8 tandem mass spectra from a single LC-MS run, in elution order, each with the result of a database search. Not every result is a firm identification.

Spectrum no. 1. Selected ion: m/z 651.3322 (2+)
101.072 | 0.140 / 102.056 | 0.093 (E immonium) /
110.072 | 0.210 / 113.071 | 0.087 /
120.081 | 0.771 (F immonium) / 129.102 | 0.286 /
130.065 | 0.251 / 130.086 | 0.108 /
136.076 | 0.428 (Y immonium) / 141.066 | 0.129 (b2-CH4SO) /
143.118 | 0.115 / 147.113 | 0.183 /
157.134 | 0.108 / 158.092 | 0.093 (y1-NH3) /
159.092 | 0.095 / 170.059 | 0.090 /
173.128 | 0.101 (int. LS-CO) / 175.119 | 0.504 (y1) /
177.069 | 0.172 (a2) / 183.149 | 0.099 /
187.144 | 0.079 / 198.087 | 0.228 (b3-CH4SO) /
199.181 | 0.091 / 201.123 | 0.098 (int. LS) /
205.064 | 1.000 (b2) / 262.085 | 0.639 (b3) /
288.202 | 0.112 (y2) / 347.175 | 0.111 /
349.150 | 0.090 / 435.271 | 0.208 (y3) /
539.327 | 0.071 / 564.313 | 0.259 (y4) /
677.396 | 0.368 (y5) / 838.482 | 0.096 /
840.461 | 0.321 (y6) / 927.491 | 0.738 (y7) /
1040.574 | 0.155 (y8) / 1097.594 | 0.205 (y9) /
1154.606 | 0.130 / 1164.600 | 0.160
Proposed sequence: M[+15.9949]GGLSYLEFLR
P(correct): 99%
Alternatives: none close
Error: +1.0 ppm
Explained intensity: 72%
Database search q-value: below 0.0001

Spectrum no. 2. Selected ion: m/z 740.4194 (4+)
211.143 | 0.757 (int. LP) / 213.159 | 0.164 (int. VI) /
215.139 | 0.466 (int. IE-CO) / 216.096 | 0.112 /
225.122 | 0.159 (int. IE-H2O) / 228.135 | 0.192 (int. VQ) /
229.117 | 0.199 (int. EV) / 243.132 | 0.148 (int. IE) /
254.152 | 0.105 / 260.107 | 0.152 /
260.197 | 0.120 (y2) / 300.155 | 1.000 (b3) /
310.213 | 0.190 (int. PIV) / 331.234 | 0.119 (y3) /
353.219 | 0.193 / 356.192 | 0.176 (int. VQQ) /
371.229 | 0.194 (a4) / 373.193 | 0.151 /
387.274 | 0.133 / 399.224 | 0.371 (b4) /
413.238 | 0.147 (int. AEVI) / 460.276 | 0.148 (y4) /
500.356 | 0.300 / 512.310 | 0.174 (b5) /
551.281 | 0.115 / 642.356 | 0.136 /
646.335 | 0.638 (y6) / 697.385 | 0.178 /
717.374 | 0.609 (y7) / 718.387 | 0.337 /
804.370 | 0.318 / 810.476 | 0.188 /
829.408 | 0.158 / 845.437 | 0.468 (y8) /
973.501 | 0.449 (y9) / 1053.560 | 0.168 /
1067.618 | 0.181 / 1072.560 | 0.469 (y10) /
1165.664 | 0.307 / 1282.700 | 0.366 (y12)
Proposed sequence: VAEVIGNALKPGIETALPIVQQAGEEALK
P(correct): 90%
Alternatives: none close
Error: +1.6 ppm
Explained intensity: 71%
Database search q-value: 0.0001

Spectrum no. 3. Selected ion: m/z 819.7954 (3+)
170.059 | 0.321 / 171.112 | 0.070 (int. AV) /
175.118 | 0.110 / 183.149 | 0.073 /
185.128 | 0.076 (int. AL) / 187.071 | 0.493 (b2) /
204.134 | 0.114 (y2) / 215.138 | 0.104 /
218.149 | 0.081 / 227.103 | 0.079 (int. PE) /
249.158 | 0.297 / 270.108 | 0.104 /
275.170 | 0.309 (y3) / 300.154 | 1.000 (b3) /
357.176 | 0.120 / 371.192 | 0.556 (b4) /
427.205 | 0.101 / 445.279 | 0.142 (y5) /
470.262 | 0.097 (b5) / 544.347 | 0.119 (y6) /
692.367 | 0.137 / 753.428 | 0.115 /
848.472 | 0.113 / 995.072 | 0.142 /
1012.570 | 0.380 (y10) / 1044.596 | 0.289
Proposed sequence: DALAVVAEIAHQVKPEEIVGIAGK
P(correct): 90%
Alternatives: none close
Error: +0.2 ppm
Explained intensity: 62%
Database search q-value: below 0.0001

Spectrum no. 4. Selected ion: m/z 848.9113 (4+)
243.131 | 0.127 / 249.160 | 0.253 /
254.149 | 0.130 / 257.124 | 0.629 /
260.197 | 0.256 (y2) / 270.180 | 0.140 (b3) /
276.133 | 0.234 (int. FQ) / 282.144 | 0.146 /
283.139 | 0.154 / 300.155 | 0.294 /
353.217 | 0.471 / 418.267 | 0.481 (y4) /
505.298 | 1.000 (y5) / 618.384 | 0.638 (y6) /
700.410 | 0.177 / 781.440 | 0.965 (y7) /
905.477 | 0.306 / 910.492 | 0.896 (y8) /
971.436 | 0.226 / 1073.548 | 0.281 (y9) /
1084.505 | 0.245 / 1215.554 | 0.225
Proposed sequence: GLVDSLFQAPQDTGTHYAIMSSYEYLSTGLK
P(correct): 90%
Alternatives: none close
Error: -3.6 ppm
Explained intensity: 59%
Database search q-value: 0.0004

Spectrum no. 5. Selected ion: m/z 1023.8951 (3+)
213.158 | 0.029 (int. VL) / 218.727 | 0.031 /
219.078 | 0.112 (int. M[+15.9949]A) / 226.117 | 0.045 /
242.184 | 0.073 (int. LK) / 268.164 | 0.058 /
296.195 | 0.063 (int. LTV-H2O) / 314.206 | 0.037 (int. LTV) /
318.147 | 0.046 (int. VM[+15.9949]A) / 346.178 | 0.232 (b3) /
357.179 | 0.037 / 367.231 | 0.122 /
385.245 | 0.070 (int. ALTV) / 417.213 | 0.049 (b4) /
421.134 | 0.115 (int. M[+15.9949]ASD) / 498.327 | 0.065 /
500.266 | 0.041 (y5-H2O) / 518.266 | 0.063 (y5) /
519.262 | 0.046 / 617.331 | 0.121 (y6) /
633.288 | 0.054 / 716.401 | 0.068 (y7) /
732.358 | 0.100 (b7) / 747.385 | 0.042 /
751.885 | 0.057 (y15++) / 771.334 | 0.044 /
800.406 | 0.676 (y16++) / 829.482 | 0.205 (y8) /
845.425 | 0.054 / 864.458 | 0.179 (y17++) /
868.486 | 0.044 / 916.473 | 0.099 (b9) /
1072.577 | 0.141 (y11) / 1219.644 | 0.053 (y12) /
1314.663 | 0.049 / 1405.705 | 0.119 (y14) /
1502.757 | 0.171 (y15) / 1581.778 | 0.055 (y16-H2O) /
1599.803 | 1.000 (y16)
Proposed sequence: VVM[+15.9949]ASDLLALTVLKPPGEFGADIVVGSAQR
P(correct): 90%
Alternatives: none close
Error: +1.8 ppm
Explained intensity: 85%
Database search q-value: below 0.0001

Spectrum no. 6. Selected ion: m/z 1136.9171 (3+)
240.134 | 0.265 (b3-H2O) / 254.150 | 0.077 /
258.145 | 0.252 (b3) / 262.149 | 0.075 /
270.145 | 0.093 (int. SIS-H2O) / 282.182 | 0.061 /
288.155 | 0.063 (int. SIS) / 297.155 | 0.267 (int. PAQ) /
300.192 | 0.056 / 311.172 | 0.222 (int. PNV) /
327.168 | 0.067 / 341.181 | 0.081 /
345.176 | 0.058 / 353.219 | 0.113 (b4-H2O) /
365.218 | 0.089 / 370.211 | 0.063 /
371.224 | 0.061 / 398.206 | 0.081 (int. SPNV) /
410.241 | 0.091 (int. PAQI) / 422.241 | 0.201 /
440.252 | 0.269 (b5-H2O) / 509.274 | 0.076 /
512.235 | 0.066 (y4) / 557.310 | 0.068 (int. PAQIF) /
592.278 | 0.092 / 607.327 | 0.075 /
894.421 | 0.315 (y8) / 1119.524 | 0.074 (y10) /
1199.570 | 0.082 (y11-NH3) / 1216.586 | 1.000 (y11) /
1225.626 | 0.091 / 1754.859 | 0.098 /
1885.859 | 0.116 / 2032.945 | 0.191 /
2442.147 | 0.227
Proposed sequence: VASISLSPNVPAQIFMGVMLHPPQPGDISYDK
P(correct): 60%
Alternatives: none of these (confidence 40%)

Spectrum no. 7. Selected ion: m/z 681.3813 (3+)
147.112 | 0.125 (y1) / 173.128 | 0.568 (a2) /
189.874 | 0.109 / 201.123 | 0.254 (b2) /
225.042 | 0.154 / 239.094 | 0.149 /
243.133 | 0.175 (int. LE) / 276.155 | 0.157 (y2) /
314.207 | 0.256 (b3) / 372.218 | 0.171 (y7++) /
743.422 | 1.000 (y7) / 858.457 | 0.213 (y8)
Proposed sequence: SLLLELVSSELDPVTGLEK
P(correct): 90%
Alternatives: none close
Error: +1.3 ppm
Explained intensity: 88%
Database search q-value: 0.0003

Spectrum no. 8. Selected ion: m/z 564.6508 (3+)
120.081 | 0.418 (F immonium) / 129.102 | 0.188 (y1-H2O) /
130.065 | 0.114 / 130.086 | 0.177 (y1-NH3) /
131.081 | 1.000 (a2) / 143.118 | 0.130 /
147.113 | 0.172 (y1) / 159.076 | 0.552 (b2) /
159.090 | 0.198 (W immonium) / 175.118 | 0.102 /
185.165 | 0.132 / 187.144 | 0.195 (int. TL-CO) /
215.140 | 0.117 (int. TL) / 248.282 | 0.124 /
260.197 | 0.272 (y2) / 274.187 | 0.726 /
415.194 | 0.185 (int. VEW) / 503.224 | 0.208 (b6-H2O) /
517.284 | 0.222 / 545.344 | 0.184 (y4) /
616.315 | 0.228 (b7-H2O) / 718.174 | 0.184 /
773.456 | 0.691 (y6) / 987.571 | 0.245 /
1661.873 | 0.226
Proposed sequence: SATGFGIATLVEWVLK
P(correct): 90%
Alternatives: none close
Error: +0.7 ppm
Explained intensity: 68%
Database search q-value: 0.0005

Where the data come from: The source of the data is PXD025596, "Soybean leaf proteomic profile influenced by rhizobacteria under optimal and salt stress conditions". Sample organism: Glycine max. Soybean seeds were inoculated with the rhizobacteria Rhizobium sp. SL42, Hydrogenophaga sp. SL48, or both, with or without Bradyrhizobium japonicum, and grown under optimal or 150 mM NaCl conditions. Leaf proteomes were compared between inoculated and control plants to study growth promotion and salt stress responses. Sample details: material: leaf; setting: growth chamber, vermiculite; time: 28 days after planting. Digested with trypsin. MS instrument: Q Exactive HF.